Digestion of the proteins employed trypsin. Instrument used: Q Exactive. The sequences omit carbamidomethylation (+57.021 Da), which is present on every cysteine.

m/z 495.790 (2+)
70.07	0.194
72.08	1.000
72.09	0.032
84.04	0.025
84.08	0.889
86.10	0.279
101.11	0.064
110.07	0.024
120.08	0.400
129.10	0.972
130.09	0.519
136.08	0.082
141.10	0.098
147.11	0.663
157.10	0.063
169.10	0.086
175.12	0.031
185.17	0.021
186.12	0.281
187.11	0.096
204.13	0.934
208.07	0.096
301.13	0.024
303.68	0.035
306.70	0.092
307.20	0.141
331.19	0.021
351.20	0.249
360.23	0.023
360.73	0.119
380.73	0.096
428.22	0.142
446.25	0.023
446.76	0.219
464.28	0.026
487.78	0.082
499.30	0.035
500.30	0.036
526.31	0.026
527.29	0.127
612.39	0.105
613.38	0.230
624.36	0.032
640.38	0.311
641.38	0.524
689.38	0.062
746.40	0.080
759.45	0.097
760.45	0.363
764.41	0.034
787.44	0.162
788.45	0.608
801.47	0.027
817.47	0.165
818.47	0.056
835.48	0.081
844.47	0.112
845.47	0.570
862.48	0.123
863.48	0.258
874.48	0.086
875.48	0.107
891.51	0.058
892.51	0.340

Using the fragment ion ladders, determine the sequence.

Charge 2+ and m/z 495.790 put the neutral mass of the precursor at 989.565 Da.

y ions read from the C-terminal end; the starting point is water plus a proton (19.018):
y1 147.11: +128.09 = K
y2 204.13: +57.02 = G
y3 351.20: +147.07 = F
y4 464.28: +113.08 = L/I
y 891.51: +427.23 = residues not identified by this step
Remaining mass between the last y ion and MH+: 99.06 = V

Reading the b ions from the N-terminus, with a proton (1.007) as the start:
b 157.10: +156.09 = possibly R, or G + V (order not shown)
b 428.22: +271.12 = possibly D + R (order not shown)
b 527.29: +99.07 = V
b 640.38: +113.09 = L/I
b 787.44: +147.06 = F
b 844.47: +57.03 = G
Difference between MH+ less water and the last b ion: 128.09 = K

The complement of y 891.51 lies 57.03 from b 157.10: G

That gives VG<271.12>VLFGK; these steps do not settle the rest. I and L are not distinguished.

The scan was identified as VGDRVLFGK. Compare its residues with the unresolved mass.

271.12 Da is DR, whose residues add up to 271.128.
The peptide's calculated mass is 989.566 Da.

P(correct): 99%
Fragment assignments: 72.08 imm. V, 84.08 imm. K-17, 86.10 imm. L/I, 101.11 imm. K, 120.08 imm. F, 129.10 a2, 130.09 y1-17, 147.11 y1, 157.10 b2, 186.12 y2-18, 187.11 y2-17, 204.13 y2, 351.20 y3, 360.23 y6^2, 428.22 b4, 446.25 y8^2, 464.28 y4, 499.30 a5, 527.29 b5, 640.38 b6, 759.45 a7, 787.44 b7, 844.47 b8, 874.48 y8-17, 891.51 y8